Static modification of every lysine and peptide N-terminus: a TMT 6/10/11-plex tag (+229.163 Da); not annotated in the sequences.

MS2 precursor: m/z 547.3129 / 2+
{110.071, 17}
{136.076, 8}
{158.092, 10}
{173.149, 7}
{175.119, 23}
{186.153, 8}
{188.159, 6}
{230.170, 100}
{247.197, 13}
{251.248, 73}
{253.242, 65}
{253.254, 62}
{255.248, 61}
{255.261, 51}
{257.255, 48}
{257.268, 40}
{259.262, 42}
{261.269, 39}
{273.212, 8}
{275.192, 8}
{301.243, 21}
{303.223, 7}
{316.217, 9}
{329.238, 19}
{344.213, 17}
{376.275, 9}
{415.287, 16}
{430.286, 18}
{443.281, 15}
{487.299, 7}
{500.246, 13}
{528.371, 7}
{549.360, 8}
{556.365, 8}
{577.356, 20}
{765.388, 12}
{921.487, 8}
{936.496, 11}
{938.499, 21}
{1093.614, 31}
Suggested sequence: VTFPSSAR
Match confidence: good, 90%
Modified residues: only the fixed ones
Formula: C46[13C]4H81N12[15N]O14
Calculated mass: 1092.6130 Da
Intensity explained: 28%
Cleavages seen: 4 of 7
Protein: Transmembrane protein (KIW84_072066, A0A9D4VL80)
Protein's organism: Pisum sativum
Residues whose order the peaks leave open: P4-A7
Peak annotations:
{110.071, 17} <?>
{136.076, 8} <?>
{158.092, 10} <y1-NH3>
{173.149, 7} <?>
{175.119, 23} <y1>
{186.153, 8} <?>
{188.159, 6} <?>
{230.170, 100} <whole tag>
{247.197, 13} <?>
{251.248, 73} <?>
{253.242, 65} <?>
{253.254, 62} <?>
{255.248, 61} <?>
{255.261, 51} <?>
{257.255, 48} <?>
{257.268, 40} <?>
{259.262, 42} <?>
{261.269, 39} <?>
{273.212, 8} <?>
{275.192, 8} <?>
{301.243, 21} <a1>
{303.223, 7} <?>
{316.217, 9} <?>
{329.238, 19} <b1>
{344.213, 17} <?>
{376.275, 9} <?>
{415.287, 16} <?>
{430.286, 18} <b2>
{443.281, 15} <?>
{487.299, 7} <?>
{500.246, 13} <y5-NH3>
{528.371, 7} <?>
{549.360, 8} <a3>
{556.365, 8} <?>
{577.356, 20} <b3>
{765.388, 12} <y7>
{921.487, 8} <?>
{936.496, 11} <?>
{938.499, 21} <?>
{1093.614, 31} <precursor>

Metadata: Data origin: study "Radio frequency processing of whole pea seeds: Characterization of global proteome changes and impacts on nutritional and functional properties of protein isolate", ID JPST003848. The sample is from Lathyrus oleraceus subsp. oleraceus. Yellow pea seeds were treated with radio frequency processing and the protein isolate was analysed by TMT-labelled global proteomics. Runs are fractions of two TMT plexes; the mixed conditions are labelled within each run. Sample conditions: material: seed protein isolate. Protease used: trypsin. Mass spectrometer used: Q Exactive.